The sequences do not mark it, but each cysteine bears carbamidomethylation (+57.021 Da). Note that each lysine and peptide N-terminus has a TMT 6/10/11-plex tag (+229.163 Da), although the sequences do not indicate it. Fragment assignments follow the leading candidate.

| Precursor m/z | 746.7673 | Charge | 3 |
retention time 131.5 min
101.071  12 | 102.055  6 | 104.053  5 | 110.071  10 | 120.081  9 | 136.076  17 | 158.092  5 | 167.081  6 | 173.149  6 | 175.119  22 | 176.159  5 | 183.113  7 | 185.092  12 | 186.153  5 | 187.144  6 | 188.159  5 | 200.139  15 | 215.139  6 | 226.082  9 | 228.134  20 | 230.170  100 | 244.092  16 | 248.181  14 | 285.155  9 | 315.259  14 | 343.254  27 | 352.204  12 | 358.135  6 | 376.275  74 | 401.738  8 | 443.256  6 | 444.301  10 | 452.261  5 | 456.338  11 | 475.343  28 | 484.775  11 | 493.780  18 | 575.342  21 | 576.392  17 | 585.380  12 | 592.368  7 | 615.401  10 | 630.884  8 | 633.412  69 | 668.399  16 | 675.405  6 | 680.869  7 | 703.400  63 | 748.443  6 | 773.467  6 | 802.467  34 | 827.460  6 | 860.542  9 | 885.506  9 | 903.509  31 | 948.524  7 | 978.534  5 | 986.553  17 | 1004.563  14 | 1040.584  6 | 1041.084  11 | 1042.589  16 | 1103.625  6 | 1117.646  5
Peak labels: y1 at 175.119 | y7 at 903.509 | y8++ at 630.884 | y11++ at 827.460 | y13++ at 948.524 | b1 at 343.254 | b2 at 456.338 | b3 at 585.380 | b4 at 748.443 | b6 at 978.534 | b7++ at 668.399 | b9++ at 773.467 | y1-NH3 at 158.092 | a1 at 315.259 | immonium Q at 101.071 | immonium E at 102.055 | immonium Y at 136.076 | tag ion at 230.170
ID: LLEYTEKPLYQNLR
Confidence: confident, 99%
Other contenders: none
Modified residues: only the fixed ones | Elemental formula: C98[13C]8H170N22[15N]2O28 | Theoretical neutral mass: 2237.2825 Da | Intensity explained: 32% | Bond coverage: 8 of 13 | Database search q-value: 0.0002 | Taxon: Mus musculus | Neutral mass: 2237.280 Da

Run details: organism=Mus musculus. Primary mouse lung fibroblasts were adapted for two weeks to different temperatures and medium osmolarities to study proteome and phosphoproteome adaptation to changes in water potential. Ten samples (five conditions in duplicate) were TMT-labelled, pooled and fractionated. Cleavage enzyme: trypsin. The instrument in this experiment was Q Exactive; ions were fragmented by HCD.